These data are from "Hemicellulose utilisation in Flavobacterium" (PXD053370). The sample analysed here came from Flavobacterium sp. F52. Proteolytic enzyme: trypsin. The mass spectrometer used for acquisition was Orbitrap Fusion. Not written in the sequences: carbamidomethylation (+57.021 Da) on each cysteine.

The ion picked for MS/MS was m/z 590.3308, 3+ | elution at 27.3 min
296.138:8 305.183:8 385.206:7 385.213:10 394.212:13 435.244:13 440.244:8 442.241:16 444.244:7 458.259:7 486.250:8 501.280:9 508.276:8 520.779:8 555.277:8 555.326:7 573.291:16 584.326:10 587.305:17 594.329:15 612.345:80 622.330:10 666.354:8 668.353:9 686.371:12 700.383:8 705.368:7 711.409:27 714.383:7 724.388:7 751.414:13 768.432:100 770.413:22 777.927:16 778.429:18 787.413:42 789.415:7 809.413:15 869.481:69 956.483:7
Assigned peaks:
mz,ion
305.18,y3 +TGK
442.24,y4 +H
555.33,y5 +L
612.35,y6 +G
711.41,y7 +V
768.43,y8 +G
869.48,y9 +T
435.24,y9²⁺
777.93,y15²⁺
458.26,b4
587.31,b5 +E
700.38,b6 +I
787.41,b7 +S
394.21,b7²⁺
501.28,b9²⁺ +LT
594.33,y6-H2O
751.41,y8-NH3
705.37,y14-NH3²⁺
440.24,b4-H2O
385.21,b7-H2O²⁺
520.78,b10-H2O²⁺
724.39,b14-NH3²⁺
584.33,p-H2O³⁺
778.43,y15²⁺ M+1
Assignment: TIKN[Deamidated]EISLTGVGLHTGK 99%
Error: -1.4 ppm
Explained intensity: 76%
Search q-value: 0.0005
Source protein: Multifunctional fusion protein (lpxC, A0AAC9D2R4)
Location: 9-25
Neutral mass: 1767.971 Da